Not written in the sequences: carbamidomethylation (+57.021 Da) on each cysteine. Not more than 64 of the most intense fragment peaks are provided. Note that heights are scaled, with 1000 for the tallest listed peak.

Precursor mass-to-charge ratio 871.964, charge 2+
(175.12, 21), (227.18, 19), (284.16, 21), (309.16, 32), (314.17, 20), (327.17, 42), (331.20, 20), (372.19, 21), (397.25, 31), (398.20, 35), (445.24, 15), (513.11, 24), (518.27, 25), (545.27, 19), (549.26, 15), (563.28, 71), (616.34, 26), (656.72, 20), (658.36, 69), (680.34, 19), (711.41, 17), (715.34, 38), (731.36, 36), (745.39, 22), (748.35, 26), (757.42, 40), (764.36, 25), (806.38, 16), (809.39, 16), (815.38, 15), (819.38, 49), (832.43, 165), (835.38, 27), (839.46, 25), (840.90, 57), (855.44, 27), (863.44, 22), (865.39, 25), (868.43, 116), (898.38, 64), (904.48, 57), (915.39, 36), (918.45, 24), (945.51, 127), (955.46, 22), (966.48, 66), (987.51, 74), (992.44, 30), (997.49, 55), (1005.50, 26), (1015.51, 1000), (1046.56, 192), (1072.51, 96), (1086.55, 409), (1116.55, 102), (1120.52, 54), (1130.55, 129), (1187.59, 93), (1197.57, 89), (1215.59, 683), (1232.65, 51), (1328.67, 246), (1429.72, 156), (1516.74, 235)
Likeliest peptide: ILSTIEAPVASVEEER [99%]
PTMs: none
Formula: C75H127N19O28
Monoisotopic mass: 1741.9098 Da
Share of listed intensity explained: 56%
Bond coverage: 10 of 15
Protein match: Nucleolar protein 10 (BN1205_050560, A0A0F7URF4)
Position in protein: 382-397
Organism: Toxoplasma gondii
Measured neutral mass: 1741.913 Da
Residues whose order the peaks leave open: S11-E15
Fragment matches:
175.12 y1
748.35 y6
819.38 y7
918.45 y8
1015.51 y9
1086.55 y10
1215.59 y11
1328.67 y12
1429.72 y13
1516.74 y14
227.18 b2
997.49 y9-H2O
1197.57 y11-H2O
397.25 b4-H2O
Likely also present: QGSFHTEQCLAYGTQFVGGVNPSK, 3+, precursor 871.42. Ions: y3 331.20, y4 445.24, y7 658.36, y8 757.42, b8 915.39

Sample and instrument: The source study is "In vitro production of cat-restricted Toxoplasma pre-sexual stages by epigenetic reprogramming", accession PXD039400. Species in the dataset: Homo sapiens and Toxoplasma gondii RH. Sample details: strain: RH AP2XII-1 mAID / AP2XI-2 mAID; material: infected human foreskin fibroblast cells; genotype: AP2XII-1 and AP2XI-2 conditional double knockdown (auxin-inducible degron); treatment: indole-3-acetic acid (AP2 depletion); time: 48 h; medium: DMEM with 10% fetal bovine serum. Peptides were produced with trypsin as the protease. Acquisition instrument: Q Exactive HF.